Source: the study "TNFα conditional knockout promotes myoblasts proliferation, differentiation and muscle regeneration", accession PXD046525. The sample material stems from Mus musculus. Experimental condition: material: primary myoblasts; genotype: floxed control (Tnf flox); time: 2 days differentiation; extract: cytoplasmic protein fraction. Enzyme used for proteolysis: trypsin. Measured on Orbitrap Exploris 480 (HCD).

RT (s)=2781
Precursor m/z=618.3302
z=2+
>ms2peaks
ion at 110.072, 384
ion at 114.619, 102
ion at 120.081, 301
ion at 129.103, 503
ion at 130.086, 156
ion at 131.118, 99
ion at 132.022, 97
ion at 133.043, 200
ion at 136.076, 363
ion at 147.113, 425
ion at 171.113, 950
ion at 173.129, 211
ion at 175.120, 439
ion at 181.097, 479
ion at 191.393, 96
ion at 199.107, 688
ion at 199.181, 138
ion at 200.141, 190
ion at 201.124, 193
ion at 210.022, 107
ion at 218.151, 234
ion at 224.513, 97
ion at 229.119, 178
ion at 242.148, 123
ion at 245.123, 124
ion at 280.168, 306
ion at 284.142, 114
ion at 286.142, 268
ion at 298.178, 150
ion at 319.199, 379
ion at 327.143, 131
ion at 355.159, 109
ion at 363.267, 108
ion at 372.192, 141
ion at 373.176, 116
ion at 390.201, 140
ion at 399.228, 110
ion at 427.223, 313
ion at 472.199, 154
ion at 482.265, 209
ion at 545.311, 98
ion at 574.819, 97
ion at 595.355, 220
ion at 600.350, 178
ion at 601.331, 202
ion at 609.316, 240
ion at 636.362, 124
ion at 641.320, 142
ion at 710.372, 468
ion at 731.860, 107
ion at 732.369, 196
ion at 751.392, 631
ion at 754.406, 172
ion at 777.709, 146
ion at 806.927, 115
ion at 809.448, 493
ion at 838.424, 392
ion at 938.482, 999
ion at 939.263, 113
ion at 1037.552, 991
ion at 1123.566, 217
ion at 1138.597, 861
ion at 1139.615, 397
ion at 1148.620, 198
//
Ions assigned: 938.482: y8 | 1037.552: y9 | 171.113: a2 | 1138.597: y10 | 199.107: b2 | 129.103: y1-H2O | 809.448: y7 | 181.097: b2-H2O | 710.372: y6 | 147.113: y1 | 319.199: y3 | 136.076: Imm-Y | 427.223: b4 | 280.168: b3-H2O | 609.316: p-H2O^2 | 218.151: y2 | 595.355: y5 | 482.265: y4 | 201.124: y2-NH3 | 200.141: y2-H2O | 229.119: int VE | 754.406: b7 | 130.086: y1-NH3 | 298.178: b3 | 641.320: b6 | 399.228: a4
Hits: {"PTVEVDLYTAK": "99%"}
Mods: none | Precursor error: +1.1 ppm | Matched intensity: 60% | Cleavages seen: 10 of 10 | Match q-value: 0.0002 | Order taken from the database: none